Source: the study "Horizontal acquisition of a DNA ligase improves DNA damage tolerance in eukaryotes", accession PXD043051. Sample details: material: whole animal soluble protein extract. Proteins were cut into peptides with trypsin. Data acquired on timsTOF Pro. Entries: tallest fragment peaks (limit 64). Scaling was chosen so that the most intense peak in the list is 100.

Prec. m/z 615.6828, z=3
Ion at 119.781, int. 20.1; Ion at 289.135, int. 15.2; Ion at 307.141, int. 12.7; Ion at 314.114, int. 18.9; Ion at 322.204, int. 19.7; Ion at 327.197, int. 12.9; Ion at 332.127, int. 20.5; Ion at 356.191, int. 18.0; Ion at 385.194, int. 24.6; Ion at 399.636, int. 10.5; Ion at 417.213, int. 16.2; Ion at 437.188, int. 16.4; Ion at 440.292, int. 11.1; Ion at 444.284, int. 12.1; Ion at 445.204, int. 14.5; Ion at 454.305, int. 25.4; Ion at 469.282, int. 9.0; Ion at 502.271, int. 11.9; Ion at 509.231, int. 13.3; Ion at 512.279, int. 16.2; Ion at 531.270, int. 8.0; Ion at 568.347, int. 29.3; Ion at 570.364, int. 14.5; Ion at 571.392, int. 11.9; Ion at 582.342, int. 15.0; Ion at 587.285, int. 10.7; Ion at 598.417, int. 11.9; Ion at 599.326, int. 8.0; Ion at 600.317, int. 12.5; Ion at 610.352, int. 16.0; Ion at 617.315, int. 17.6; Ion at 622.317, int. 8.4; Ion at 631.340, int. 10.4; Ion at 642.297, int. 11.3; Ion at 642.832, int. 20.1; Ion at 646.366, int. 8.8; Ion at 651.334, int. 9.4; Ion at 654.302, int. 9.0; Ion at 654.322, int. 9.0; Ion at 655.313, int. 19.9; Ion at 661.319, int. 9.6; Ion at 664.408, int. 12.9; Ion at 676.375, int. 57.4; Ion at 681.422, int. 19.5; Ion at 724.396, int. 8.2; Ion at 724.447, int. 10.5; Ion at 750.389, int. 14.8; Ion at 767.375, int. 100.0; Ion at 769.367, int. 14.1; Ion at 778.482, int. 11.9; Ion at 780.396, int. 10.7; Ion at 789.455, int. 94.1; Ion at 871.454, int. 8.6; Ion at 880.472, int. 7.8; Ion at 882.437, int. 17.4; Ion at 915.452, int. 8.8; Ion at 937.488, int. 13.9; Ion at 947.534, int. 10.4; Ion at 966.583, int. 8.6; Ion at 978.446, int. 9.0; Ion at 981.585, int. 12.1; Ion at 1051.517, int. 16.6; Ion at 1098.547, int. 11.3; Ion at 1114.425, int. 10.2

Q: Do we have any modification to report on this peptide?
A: Yes, this peptide carries carbamidomethylation on C15.

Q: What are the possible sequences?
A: QILVNLLNGIIFAEC[Carbamidomethyl]K - 0.99

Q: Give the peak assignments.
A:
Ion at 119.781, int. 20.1 [none]; Ion at 289.135, int. 15.2 [y2-H2O]; Ion at 307.141, int. 12.7 [y2]; Ion at 314.114, int. 18.9 [none]; Ion at 322.204, int. 19.7 [none]; Ion at 327.197, int. 12.9 [none]; Ion at 332.127, int. 20.5 [none]; Ion at 356.191, int. 18.0 [none]; Ion at 385.194, int. 24.6 [none]; Ion at 399.636, int. 10.5 [none]; Ion at 417.213, int. 16.2 [none]; Ion at 437.188, int. 16.4 [none]; Ion at 440.292, int. 11.1 [none]; Ion at 444.284, int. 12.1 [none]; Ion at 445.204, int. 14.5 [none]; Ion at 454.305, int. 25.4 [b4]; Ion at 469.282, int. 9.0 [none]; Ion at 502.271, int. 11.9 [none]; Ion at 509.231, int. 13.3 [none]; Ion at 512.279, int. 16.2 [none]; Ion at 531.270, int. 8.0 [none]; Ion at 568.347, int. 29.3 [b5]; Ion at 570.364, int. 14.5 [none]; Ion at 571.392, int. 11.9 [none]; Ion at 582.342, int. 15.0 [none]; Ion at 587.285, int. 10.7 [none]; Ion at 598.417, int. 11.9 [none]; Ion at 599.326, int. 8.0 [none]; Ion at 600.317, int. 12.5 [none]; Ion at 610.352, int. 16.0 [none]; Ion at 617.315, int. 17.6 [none]; Ion at 622.317, int. 8.4 [none]; Ion at 631.340, int. 10.4 [none]; Ion at 642.297, int. 11.3 [none]; Ion at 642.832, int. 20.1 [none]; Ion at 646.366, int. 8.8 [none]; Ion at 651.334, int. 9.4 [none]; Ion at 654.302, int. 9.0 [y5]; Ion at 654.322, int. 9.0 [none]; Ion at 655.313, int. 19.9 [none]; Ion at 661.319, int. 9.6 [none]; Ion at 664.408, int. 12.9 [b6-NH3]; Ion at 676.375, int. 57.4 [none]; Ion at 681.422, int. 19.5 [b6]; Ion at 724.396, int. 8.2 [none]; Ion at 724.447, int. 10.5 [none]; Ion at 750.389, int. 14.8 [none]; Ion at 767.375, int. 100.0 [y6]; Ion at 769.367, int. 14.1 [none]; Ion at 778.482, int. 11.9 [none]; Ion at 780.396, int. 10.7 [none]; Ion at 789.455, int. 94.1 [none]; Ion at 871.454, int. 8.6 [none]; Ion at 880.472, int. 7.8 [y7]; Ion at 882.437, int. 17.4 [none]; Ion at 915.452, int. 8.8 [none]; Ion at 937.488, int. 13.9 [y8]; Ion at 947.534, int. 10.4 [none]; Ion at 966.583, int. 8.6 [none]; Ion at 978.446, int. 9.0 [none]; Ion at 981.585, int. 12.1 [none]; Ion at 1051.517, int. 16.6 [y9]; Ion at 1098.547, int. 11.3 [none]; Ion at 1114.425, int. 10.2 [none]

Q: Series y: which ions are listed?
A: y2, y5, y6, y7, y8 and y9.

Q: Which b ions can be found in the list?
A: b4, b5 and b6.